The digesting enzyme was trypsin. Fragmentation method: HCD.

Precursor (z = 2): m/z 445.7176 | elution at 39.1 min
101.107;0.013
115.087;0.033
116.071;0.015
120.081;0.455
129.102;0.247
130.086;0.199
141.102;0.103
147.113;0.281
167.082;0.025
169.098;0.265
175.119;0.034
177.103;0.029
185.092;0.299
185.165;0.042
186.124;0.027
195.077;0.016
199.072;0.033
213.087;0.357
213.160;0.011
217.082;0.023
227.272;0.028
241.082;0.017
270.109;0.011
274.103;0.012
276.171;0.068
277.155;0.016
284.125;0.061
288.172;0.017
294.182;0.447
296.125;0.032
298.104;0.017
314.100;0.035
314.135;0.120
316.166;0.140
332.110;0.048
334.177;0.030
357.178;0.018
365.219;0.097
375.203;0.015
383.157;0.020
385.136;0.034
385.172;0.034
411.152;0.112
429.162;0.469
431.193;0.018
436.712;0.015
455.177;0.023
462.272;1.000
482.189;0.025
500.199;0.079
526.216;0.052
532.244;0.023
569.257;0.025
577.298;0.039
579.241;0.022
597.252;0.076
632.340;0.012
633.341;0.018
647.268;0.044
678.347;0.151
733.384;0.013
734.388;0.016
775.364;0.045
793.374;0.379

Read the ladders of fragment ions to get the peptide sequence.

The neutral mass calculated from the precursor m/z 445.7176 and charge 2+ is 889.421 Da.

y series | from C-terminus | start H2O + H+ (19.018):
y1 147.113: +128.095 = K
y2 294.182: +147.069 = F
y3 365.219: +71.037 = A
y4 462.272: +97.053 = P
y5 577.298: +115.026 = D
y6 678.347: +101.049 = T
y7 793.374: +115.027 = D
Step from the final y ion to the whole peptide (MH+): 97.05 = P

The b series goes from the N-terminus, and its starting value is a proton (1.007):
b2 213.087: +212.080 = perhaps D + P (order unknown)
b3 314.135: +101.048 = T
b4 429.162: +115.027 = D
b5 526.216: +97.054 = P
b6 597.252: +71.036 = A
Delta mass, final b ion to full peptide (MH+ minus water): 275.17 = perhaps F + K (order unknown)

For the matched peptide, PDTDPAFK, the calculated mass is 889.418 Da.

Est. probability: 0.99
Marked peaks:
147.113 y1+
294.182 y2+
365.219 y3+
462.272 y4+
577.298 y5+
678.347 y6+
793.374 y7+
213.087 b2+
314.135 b3+
429.162 b4+
526.216 b5+
597.252 b6+
129.102 y1-H2O+
130.086 y1-NH3+
276.171 y2-H2O+
277.155 y2-NH3+
775.364 y7-H2O+
195.077 b2-H2O+
296.125 b3-H2O+
411.152 b4-H2O+
579.241 b6-H2O+
185.092 a2+
569.257 a6+
436.712 prec-H2O++
141.102 PA-CO internal
169.098 PA internal
199.072 DT-H2O internal
217.082 DT internal
284.125 DPA internal
314.100 DTD-H2O internal
316.166 PAF internal
332.110 DTD internal
385.172 TDPA internal
431.193 DPAF internal
101.107 K immonium
120.081 F immonium